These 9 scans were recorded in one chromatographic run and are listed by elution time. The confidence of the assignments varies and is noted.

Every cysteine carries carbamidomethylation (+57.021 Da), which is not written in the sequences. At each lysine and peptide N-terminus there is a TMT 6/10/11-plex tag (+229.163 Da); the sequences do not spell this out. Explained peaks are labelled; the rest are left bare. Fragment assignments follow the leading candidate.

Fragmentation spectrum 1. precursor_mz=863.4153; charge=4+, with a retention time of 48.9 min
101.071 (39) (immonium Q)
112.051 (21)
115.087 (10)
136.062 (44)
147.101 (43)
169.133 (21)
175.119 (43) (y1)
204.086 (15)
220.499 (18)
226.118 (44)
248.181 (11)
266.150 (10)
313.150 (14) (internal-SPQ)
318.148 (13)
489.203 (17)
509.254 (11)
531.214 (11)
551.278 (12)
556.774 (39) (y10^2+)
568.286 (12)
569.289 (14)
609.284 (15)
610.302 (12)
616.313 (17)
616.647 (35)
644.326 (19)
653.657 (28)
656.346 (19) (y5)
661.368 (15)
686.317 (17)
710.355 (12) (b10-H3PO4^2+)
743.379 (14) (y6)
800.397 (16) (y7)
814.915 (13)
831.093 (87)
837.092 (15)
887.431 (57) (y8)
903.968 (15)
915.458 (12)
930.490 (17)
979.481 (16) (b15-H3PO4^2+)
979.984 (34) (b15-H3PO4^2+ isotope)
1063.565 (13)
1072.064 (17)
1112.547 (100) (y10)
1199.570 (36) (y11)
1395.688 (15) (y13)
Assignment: S(+79.97)RS(+79.97)PSQ(+0.98)QRLSPQGQQPVSPQSGSPQQQR, probability 25%; or S(+79.97)RS(+79.97)PSQQ(+0.98)RLSPQGQQPVSPQSGSPQQQR, probability 25%; or SRS(+79.97)PSQQRLS(+79.97)PQGQQPVSPQSGSPQQQR picked at isotope +1, probability 15%; or S(+79.97)RSPSQQRLS(+79.97)PQGQQPVSPQSGSPQQQR picked at isotope +1, probability 10%
Observed mass: 3449.632 Da

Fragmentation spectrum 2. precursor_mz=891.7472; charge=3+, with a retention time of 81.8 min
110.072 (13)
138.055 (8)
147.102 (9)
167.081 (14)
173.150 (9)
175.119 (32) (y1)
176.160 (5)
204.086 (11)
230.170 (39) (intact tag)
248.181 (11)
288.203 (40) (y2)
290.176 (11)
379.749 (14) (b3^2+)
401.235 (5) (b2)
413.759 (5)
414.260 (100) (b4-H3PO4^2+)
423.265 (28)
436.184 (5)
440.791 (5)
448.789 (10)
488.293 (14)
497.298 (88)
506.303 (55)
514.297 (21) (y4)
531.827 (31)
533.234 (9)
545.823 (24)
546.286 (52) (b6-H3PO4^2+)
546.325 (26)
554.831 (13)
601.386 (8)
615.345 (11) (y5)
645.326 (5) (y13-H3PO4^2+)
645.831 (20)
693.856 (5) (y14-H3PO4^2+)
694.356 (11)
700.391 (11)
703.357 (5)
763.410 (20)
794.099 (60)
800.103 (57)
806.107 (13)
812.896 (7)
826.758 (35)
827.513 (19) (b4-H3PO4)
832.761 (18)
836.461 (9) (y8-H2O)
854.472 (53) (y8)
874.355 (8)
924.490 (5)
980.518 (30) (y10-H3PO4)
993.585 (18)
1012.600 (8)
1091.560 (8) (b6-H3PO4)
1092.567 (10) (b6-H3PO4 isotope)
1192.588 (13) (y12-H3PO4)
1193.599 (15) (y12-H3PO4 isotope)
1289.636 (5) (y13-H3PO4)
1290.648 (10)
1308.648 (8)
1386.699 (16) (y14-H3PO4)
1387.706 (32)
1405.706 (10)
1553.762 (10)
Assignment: GNKS(+79.97)PS(+79.97)PPPDGS(+79.97)PAATPEIR, probability 99%
Chemical formula: C100[13C]8H178N27[15N]2O43P3
Precursor mass error: +5.3 ppm
Explained intensity: 39%
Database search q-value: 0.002
Source protein: Myc box-dependent-interacting protein 1 (Bin1, O08539)
Protein positions: 293-312
Species: Mus musculus
Observed mass: 2672.220 Da

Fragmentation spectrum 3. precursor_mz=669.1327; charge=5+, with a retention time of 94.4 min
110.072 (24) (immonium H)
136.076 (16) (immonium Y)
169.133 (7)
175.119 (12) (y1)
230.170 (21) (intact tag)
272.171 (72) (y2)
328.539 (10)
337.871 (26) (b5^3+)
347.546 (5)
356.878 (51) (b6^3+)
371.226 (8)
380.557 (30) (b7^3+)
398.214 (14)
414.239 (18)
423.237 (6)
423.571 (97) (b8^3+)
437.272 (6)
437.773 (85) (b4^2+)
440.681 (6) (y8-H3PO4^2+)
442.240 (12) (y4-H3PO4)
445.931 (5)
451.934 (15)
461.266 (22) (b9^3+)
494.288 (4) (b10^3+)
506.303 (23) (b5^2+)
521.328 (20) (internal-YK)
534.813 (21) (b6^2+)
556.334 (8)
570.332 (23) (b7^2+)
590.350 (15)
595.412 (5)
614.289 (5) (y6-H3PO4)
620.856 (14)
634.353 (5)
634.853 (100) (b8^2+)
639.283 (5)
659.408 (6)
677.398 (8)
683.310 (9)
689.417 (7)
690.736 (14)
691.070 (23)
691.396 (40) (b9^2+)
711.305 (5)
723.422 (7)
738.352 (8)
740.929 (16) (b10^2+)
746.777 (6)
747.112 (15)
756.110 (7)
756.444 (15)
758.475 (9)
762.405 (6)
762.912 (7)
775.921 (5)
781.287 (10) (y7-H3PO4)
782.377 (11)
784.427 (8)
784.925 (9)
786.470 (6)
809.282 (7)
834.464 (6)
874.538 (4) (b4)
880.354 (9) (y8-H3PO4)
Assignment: AKTDHGAEIVYKS(+79.97)PVVS(+79.97)GDTS(+79.97)PR, probability 80%; or AKTDHGAEIVY(+79.97)KSPVVS(+79.97)GDTS(+79.97)PR, probability 10%; or AKTDHGAEIVYKS(+79.97)PVVS(+79.97)GDT(+79.97)SPR, probability 5%
The peaks do not settle the modification site.
Source protein: Microtubule-associated protein tau (Mapt, P10637)
Protein positions: 676-698
Species: Mus musculus
Observed mass: 3340.627 Da

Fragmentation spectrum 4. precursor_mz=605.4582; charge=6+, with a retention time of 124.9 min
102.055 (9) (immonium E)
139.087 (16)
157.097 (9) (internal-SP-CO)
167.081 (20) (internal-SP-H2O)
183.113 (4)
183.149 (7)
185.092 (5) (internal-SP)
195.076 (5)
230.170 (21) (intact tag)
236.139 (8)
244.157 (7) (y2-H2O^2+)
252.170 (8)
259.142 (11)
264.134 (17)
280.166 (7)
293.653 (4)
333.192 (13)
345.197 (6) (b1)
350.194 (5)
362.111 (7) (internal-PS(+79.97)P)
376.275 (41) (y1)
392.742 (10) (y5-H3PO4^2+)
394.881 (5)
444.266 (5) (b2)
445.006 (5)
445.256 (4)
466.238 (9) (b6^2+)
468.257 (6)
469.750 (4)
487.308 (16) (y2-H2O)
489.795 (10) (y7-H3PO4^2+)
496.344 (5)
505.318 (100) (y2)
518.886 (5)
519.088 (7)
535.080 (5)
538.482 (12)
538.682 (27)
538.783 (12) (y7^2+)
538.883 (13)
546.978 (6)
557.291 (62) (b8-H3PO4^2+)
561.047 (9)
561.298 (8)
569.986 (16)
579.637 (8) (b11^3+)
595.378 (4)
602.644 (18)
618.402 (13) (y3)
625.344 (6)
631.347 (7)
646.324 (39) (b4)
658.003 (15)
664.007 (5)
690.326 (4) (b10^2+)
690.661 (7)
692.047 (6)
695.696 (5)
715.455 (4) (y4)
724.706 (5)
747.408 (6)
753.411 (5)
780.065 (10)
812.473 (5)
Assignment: DVSDERLS(+79.97)PAKSPSLS(+79.97)PS(+79.97)PPS(+79.97)PIEK, probability 30%; or DVSDERLS(+79.97)PAKS(+79.97)PSLSPS(+79.97)PPS(+79.97)PIEK, probability 25%; or DVSDERLS(+79.97)PAKS(+79.97)PSLS(+79.97)PSPPS(+79.97)PIEK, probability 20%; or DVSDERLS(+79.97)PAKSPS(+79.97)LSPS(+79.97)PPS(+79.97)PIEK, probability 10%
The peaks do not settle the modification site.
Source protein: Microtubule-associated protein 1B (Map1b, P14873)
Protein positions: 1240-1264
Species: Mus musculus
Observed mass: 3626.706 Da

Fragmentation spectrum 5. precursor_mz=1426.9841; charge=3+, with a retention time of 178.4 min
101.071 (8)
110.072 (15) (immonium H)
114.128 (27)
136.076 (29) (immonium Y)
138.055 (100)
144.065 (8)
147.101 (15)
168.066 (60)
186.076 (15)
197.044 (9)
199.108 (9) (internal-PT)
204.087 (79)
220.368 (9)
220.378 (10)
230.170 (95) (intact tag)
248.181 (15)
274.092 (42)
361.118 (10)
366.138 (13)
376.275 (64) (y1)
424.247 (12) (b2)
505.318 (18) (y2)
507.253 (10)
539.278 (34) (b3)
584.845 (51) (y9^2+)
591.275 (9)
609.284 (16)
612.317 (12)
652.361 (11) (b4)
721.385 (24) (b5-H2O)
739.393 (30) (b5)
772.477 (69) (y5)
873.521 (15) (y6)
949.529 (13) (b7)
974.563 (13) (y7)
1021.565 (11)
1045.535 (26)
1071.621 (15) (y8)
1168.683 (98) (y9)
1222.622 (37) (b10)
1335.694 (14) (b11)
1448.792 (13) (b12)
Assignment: GHDLSPLASDILTNTS(+79.97)GS(+79.97)M(+15.99)DEGDDYLPPTTPAVEK picked at isotope +1, probability 20%; or GHDLSPLASDILTNT(+79.97)S(+79.97)GSM(+15.99)DEGDDYLPPTTPAVEK picked at isotope +1, probability 10%; or GHDLSPLASDILTNT(+79.97)SGS(+79.97)M(+15.99)DEGDDYLPPTTPAVEK picked at isotope +1, probability 10%; or GHDLSPLASDILT(+79.97)NTS(+79.97)GSM(+15.99)DEGDDYLPPTTPAVEK picked at isotope +1, probability 10%
The peaks do not settle the modification site.
Observed mass: 4277.930 Da (M+1 peak)

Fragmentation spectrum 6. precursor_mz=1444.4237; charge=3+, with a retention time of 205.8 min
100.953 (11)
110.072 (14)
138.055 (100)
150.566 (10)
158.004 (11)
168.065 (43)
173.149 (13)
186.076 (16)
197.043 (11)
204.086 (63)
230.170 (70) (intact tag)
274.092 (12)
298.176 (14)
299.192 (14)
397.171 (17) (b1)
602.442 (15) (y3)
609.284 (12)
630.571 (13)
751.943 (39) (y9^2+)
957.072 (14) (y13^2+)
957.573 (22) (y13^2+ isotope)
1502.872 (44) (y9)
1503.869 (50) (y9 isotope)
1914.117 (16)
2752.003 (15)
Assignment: S(+79.97)PQGLSDTGYSSDGISGSLGEIPSLIPSDEKDLLK picked at isotope +1, probability 60%
Observed mass: 4330.249 Da (M+1 peak)

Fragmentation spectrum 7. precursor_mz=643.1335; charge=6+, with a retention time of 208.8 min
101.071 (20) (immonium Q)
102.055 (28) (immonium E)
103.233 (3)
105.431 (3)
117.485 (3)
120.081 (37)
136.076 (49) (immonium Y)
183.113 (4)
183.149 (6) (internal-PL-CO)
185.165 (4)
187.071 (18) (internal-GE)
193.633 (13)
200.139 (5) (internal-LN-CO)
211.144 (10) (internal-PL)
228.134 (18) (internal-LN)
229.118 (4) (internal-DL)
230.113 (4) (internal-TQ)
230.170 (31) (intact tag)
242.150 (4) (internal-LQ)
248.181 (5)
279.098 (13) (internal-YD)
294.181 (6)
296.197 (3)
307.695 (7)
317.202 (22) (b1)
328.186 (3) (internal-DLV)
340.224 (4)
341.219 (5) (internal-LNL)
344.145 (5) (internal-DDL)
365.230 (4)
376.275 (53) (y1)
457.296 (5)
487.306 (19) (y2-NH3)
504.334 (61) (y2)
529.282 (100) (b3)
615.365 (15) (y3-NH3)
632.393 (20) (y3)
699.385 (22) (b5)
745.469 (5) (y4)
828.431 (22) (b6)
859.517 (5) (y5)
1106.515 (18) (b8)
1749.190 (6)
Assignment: SPDLGEYDPLTQADS(+79.97)DES(+79.97)EDDLVLNLQQK picked at isotope +1, probability 35%; or SPDLGEYDPLT(+79.97)QADSDES(+79.97)EDDLVLNLQQK picked at isotope +1, probability 25%; or SPDLGEYDPLT(+79.97)QADS(+79.97)DESEDDLVLNLQQK picked at isotope +1, probability 25%
The peaks do not settle the modification site.
Source protein: Protein FAM234B (Fam234b, Q8BYI8)
Protein positions: 16-44
Species: Mus musculus
Observed mass: 3852.757 Da (M+1 peak)

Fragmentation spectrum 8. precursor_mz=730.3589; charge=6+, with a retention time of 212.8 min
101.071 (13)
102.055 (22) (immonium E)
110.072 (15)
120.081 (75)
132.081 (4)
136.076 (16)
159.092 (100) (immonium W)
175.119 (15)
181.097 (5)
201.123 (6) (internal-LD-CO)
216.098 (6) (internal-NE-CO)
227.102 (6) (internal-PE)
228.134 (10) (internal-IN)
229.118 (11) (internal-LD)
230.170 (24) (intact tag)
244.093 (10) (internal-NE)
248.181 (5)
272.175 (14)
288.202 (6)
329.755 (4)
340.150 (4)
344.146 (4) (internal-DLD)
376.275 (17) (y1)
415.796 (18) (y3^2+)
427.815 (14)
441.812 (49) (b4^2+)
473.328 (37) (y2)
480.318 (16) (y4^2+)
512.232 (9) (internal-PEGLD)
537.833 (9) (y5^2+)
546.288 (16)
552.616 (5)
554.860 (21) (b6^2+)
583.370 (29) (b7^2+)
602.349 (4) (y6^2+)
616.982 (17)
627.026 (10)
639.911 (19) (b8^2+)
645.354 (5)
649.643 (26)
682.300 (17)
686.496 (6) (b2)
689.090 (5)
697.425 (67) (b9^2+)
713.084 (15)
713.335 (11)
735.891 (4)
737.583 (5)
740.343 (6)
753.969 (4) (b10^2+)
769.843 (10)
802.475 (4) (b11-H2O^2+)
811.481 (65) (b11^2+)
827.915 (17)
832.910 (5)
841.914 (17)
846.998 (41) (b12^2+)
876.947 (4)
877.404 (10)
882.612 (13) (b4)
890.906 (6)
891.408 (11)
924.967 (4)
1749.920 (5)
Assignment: KVPVPEGLDLDAWINEPPS(+79.97)DS(+79.97)ES(+79.97)EDEKPK, probability 80%
Observed mass: 4376.110 Da

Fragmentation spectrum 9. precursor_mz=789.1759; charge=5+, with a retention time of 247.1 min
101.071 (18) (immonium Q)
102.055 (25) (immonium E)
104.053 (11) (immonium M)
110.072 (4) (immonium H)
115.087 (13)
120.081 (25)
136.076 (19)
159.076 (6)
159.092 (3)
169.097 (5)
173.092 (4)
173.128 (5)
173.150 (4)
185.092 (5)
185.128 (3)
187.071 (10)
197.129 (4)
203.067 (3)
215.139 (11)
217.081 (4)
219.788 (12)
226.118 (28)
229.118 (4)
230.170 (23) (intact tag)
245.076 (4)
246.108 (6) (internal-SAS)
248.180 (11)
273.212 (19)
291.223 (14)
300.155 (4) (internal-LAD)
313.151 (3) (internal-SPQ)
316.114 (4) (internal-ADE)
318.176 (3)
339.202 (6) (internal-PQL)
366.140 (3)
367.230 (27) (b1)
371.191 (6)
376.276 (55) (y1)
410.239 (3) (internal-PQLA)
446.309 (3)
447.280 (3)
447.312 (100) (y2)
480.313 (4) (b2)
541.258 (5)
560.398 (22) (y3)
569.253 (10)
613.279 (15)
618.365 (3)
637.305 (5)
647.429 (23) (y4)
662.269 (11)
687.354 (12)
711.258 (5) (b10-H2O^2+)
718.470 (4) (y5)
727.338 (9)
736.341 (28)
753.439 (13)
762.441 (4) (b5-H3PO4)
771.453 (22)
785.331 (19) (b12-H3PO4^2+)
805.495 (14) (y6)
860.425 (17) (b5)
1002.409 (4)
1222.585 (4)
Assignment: HLS(+79.97)NVSS(+79.97)TGS(+79.97)IDMVDSPQLATLADEVSASLAK, probability 20%; or HLS(+79.97)NVS(+79.97)S(+79.97)TGSIDMVDSPQLATLADEVSASLAK, probability 15%; or HLS(+79.97)NVS(+79.97)STGS(+79.97)IDMVDSPQLATLADEVSASLAK, probability 15%; or HLS(+79.97)NVSS(+79.97)T(+79.97)GSIDMVDSPQLATLADEVSASLAK, probability 10%
The peaks do not settle the modification site.
Observed mass: 3940.843 Da

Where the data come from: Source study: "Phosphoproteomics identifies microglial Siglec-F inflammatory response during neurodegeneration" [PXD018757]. The sample under study is from Mus musculus. Experimental condition: method: TMT labelled, phosphopeptide enrichment, LC-MS/MS. The protease used was trypsin. MS2 fragmentation method: HCD.